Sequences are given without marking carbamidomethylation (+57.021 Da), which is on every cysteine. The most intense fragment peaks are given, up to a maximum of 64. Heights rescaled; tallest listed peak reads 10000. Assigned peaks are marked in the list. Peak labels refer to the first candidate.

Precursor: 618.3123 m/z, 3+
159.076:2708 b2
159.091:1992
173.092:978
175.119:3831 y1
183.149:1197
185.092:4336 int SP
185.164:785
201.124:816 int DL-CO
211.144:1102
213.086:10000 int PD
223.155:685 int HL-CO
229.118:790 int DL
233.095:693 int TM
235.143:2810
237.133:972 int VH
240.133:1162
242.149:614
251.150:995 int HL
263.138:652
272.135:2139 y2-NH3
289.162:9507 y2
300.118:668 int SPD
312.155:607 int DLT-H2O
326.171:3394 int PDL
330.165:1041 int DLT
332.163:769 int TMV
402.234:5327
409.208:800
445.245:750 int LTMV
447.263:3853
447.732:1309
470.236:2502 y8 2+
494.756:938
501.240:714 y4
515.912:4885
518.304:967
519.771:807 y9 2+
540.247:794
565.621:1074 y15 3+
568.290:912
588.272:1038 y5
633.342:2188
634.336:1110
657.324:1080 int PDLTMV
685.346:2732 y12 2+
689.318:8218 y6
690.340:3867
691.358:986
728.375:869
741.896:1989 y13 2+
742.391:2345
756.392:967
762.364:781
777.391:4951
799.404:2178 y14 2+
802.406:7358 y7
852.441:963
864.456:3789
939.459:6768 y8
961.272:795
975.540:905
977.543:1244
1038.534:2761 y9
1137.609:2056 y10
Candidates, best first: {"ASPDLTMVVHLTSPDNR": "99%"}
Molecular formula: C78H129N23O27S
Precursor error: +0.1 ppm
Matched intensity: 60%
Cleavages seen: 13 of 16
Precursor neutral mass: 1851.915 Da

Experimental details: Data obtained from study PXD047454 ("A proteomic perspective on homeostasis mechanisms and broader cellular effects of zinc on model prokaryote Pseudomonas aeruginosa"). Origin (species): Pseudomonas aeruginosa PAO1. Digestion enzyme: trypsin. The instrument was Q Exactive.